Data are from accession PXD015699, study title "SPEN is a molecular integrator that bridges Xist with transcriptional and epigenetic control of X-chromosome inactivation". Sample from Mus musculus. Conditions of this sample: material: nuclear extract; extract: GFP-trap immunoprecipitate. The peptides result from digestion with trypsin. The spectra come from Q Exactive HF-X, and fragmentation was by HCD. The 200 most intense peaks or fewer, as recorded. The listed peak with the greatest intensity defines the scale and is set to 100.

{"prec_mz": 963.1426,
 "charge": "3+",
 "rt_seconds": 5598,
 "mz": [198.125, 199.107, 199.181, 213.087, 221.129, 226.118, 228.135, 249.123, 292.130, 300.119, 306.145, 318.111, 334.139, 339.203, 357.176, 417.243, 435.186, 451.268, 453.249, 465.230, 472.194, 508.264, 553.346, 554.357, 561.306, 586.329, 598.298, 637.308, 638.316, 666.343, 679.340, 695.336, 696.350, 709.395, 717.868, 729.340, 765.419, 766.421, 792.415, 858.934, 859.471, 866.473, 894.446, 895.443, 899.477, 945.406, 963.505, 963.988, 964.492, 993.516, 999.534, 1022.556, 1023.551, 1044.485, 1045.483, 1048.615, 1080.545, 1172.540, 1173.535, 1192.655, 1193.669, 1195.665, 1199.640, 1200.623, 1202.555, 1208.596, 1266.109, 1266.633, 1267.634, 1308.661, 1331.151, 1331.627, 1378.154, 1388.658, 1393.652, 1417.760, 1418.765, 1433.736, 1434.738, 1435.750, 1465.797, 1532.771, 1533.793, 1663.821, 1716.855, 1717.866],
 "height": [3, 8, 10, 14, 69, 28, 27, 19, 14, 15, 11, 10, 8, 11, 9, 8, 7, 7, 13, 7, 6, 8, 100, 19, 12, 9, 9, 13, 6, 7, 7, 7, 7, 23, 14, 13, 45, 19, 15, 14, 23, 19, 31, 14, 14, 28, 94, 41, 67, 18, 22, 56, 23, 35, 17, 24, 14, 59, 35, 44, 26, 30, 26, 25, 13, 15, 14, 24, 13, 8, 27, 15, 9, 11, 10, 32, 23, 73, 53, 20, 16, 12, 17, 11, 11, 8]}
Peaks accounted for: 553.346 y(5) | 765.419 y(7) | 866.473 y(8) | 1199.640 y(11) | 792.415 y(14)²⁺ | 1208.596 y(21)²⁺ | 1266.109 y(22)²⁺ | 228.135 b(2) | 357.176 b(3) | 472.194 b(4) | 766.421 y(7) M+1
Top candidate: INEDQEEEAVFREVVSFTPDPLPAR (prob. 90%)
Theoretical neutral mass: 2886.4036 Da | Matched intensity: 16% | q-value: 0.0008 | Source protein: Cytosolic endo-beta-N-acetylglucosaminidase (Engase, Q8BX80) | Residues whose order the peaks leave open: I1-N2, Q5-F11, R12-V14, V15-F17, P19-D20, P21-R25
Looks chimeric with: TFGEMADAFKSDYFNMPVHMVPTELVEKEFWR [z=4] - 249.123 b(2) | 306.145 b(3) | 435.186 b(4) | 508.264 y(3) | 637.308 y(4) | 894.446 y(6) | 993.516 y(7) | 1433.736 y(11)